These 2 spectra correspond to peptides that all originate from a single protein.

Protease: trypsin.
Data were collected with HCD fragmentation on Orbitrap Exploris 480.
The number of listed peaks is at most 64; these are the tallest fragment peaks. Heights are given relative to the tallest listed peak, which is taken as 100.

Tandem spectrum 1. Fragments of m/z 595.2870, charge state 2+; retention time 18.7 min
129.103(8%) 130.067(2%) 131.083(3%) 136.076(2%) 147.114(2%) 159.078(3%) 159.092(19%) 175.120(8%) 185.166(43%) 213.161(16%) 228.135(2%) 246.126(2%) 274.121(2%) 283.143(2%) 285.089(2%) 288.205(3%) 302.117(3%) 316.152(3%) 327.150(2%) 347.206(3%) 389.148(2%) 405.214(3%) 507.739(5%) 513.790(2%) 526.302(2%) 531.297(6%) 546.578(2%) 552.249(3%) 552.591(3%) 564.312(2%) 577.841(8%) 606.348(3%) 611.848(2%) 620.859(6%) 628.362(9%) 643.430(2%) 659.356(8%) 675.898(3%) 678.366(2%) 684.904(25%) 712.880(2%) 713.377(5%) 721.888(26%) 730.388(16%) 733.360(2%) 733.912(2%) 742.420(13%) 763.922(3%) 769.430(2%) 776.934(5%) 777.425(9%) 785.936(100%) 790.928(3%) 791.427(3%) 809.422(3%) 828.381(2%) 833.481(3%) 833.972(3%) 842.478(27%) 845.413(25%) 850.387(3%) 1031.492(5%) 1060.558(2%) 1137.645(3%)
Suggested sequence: ASWDAQNEIR (99%)
Marked peaks:
129.103(8%) [unassigned] 130.067(2%) [unassigned] 131.083(3%) [a2] 136.076(2%) [unassigned] 147.114(2%) [unassigned] 159.078(3%) [b2] 159.092(19%) [immonium W] 175.120(8%) [y1] 185.166(43%) [unassigned] 213.161(16%) [unassigned] 228.135(2%) [unassigned] 246.126(2%) [unassigned] 274.121(2%) [unassigned] 283.143(2%) [unassigned] 285.089(2%) [unassigned] 288.205(3%) [y2] 302.117(3%) [unassigned] 316.152(3%) [unassigned] 327.150(2%) [b3-H2O] 347.206(3%) [unassigned] 389.148(2%) [int. SWD] 405.214(3%) [unassigned] 507.739(5%) [y8-NH3^2] 513.790(2%) [unassigned] 526.302(2%) [unassigned] 531.297(6%) [y4] 546.578(2%) [unassigned] 552.249(3%) [unassigned] 552.591(3%) [unassigned] 564.312(2%) [unassigned] 577.841(8%) [unassigned] 606.348(3%) [unassigned] 611.848(2%) [unassigned] 620.859(6%) [unassigned] 628.362(9%) [unassigned] 643.430(2%) [unassigned] 659.356(8%) [y5] 675.898(3%) [unassigned] 678.366(2%) [unassigned] 684.904(25%) [unassigned] 712.880(2%) [unassigned] 713.377(5%) [unassigned] 721.888(26%) [unassigned] 730.388(16%) [y6] 733.360(2%) [unassigned] 733.912(2%) [unassigned] 742.420(13%) [unassigned] 763.922(3%) [unassigned] 769.430(2%) [unassigned] 776.934(5%) [unassigned] 777.425(9%) [unassigned] 785.936(100%) [unassigned] 790.928(3%) [unassigned] 791.427(3%) [unassigned] 809.422(3%) [unassigned] 828.381(2%) [y7-NH3] 833.481(3%) [unassigned] 833.972(3%) [unassigned] 842.478(27%) [unassigned] 845.413(25%) [y7] 850.387(3%) [unassigned] 1031.492(5%) [y8] 1060.558(2%) [unassigned] 1137.645(3%) [unassigned]

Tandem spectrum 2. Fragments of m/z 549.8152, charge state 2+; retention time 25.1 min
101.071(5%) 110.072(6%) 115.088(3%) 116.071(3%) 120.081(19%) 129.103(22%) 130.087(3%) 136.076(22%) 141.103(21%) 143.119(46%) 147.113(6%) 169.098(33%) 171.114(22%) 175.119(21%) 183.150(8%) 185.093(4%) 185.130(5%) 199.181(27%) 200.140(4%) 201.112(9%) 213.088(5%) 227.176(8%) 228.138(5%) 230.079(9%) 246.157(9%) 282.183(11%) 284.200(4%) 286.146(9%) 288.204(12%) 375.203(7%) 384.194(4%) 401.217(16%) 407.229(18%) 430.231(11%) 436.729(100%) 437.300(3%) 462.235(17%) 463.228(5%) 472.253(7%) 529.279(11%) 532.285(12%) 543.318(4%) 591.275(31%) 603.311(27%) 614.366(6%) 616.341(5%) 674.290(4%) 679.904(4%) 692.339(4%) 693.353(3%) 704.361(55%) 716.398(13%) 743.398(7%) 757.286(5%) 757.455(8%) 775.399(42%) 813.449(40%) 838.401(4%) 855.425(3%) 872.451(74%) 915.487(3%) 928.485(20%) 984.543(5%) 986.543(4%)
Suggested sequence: LLPALESEAR (99%)
Marked peaks:
101.071(5%) [unassigned] 110.072(6%) [unassigned] 115.088(3%) [unassigned] 116.071(3%) [unassigned] 120.081(19%) [unassigned] 129.103(22%) [unassigned] 130.087(3%) [unassigned] 136.076(22%) [unassigned] 141.103(21%) [int. PA-CO] 143.119(46%) [unassigned] 147.113(6%) [unassigned] 169.098(33%) [int. PA] 171.114(22%) [unassigned] 175.119(21%) [y1] 183.150(8%) [unassigned] 185.093(4%) [unassigned] 185.130(5%) [int. AL] 199.181(27%) [a2] 200.140(4%) [unassigned] 201.112(9%) [unassigned] 213.088(5%) [unassigned] 227.176(8%) [b2] 228.138(5%) [unassigned] 230.079(9%) [unassigned] 246.157(9%) [y2] 282.183(11%) [int. LPA] 284.200(4%) [unassigned] 286.146(9%) [unassigned] 288.204(12%) [unassigned] 375.203(7%) [y3] 384.194(4%) [unassigned] 401.217(16%) [unassigned] 407.229(18%) [unassigned] 430.231(11%) [unassigned] 436.729(100%) [y8^2] 437.300(3%) [unassigned] 462.235(17%) [y4] 463.228(5%) [unassigned] 472.253(7%) [unassigned] 529.279(11%) [unassigned] 532.285(12%) [unassigned] 543.318(4%) [unassigned] 591.275(31%) [y5] 603.311(27%) [unassigned] 614.366(6%) [unassigned] 616.341(5%) [unassigned] 674.290(4%) [unassigned] 679.904(4%) [unassigned] 692.339(4%) [unassigned] 693.353(3%) [unassigned] 704.361(55%) [y6] 716.398(13%) [unassigned] 743.398(7%) [unassigned] 757.286(5%) [unassigned] 757.455(8%) [unassigned] 775.399(42%) [y7] 813.449(40%) [unassigned] 838.401(4%) [unassigned] 855.425(3%) [y8-NH3] 872.451(74%) [y8] 915.487(3%) [unassigned] 928.485(20%) [unassigned] 984.543(5%) [unassigned] 986.543(4%) [unassigned]

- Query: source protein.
  ATP-dependent RecD-like DNA helicase (C3Y92_11660, A0A4P6HP32, Solidesulfovibrio carbinolicus).

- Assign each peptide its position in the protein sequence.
  ASWDAQNEIR (137-146), LLPALESEAR (314-323).

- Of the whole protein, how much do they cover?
  Out of 724 residues, 20; that is 3%.